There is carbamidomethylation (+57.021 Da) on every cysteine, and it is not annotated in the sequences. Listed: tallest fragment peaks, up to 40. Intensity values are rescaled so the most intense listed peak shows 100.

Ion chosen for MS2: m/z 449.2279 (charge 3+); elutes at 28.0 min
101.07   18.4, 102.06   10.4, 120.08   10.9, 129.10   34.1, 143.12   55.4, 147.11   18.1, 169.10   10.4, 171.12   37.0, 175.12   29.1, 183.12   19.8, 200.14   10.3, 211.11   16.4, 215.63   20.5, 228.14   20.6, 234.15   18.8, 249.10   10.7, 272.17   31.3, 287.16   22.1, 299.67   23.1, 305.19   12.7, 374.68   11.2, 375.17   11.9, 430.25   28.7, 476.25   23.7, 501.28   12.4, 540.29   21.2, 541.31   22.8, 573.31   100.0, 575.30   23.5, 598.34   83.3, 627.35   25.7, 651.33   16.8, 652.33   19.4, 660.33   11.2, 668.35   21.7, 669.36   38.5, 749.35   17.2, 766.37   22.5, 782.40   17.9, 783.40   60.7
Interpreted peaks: 175.12 y1, 476.25 y4, 573.31 y5, 287.16 y5^2+, 660.33 y6, 101.07 imm. Q, 102.06 imm. E
Proposed peptides:
1. KWENQSPSVDR (strong)
Chemical formula: C57H88N18O20
Intensity explained: 21%
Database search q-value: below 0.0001
Measured neutral mass: 1344.662 Da

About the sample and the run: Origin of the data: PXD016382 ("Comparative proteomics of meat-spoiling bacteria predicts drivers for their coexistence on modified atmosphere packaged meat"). The protease here was trypsin. Acquisition details: instrument Q Exactive HF-X, fragmentation HCD.